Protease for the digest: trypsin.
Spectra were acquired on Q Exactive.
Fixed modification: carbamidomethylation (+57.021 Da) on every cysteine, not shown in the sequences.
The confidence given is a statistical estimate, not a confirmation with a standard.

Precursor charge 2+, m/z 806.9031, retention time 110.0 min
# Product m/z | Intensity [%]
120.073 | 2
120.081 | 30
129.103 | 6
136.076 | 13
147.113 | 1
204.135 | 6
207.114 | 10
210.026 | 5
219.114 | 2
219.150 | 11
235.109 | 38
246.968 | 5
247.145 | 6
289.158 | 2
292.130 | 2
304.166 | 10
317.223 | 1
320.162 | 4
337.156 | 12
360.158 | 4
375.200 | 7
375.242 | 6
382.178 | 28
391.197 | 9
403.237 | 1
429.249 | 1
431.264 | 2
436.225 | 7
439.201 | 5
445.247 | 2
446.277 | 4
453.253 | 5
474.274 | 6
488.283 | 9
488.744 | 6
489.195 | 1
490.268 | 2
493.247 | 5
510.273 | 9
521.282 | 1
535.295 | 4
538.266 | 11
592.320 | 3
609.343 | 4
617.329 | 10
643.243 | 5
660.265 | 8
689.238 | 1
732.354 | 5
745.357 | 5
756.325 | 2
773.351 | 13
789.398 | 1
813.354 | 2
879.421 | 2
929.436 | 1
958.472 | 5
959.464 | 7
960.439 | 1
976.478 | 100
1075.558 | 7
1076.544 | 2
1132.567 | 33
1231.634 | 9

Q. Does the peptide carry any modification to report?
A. No, nothing to report.

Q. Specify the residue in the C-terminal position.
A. The residue is lysine (K).

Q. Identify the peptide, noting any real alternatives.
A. YAFVGVPFDEGNIGK, 0.99

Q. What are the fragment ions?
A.
imm F 120.081
y1-H2O 129.103
imm Y 136.076
y1 147.113
y2 204.135
a2 207.114
internal-AF 219.114
internal-FV-CO 219.150
b2 235.109
internal-FV 247.145
internal-FVG 304.166
y3 317.223
internal-PFD 360.158
b3 382.178
internal-FVGV 403.237
y4 431.264
y5 488.283
y9(2+) 488.744
a5 510.273
b5 538.266
y6 617.329
internal-PFDEGN 660.265
y7 732.354
y8 879.421
y9-H2O 958.472
y9 976.478
y10 1075.558
y11 1132.567
y12 1231.634

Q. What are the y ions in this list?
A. y1, y2, y3, y4, y5, y6, y7, y8, y9, y10, y11 and y12.

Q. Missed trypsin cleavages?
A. Zero missed sites.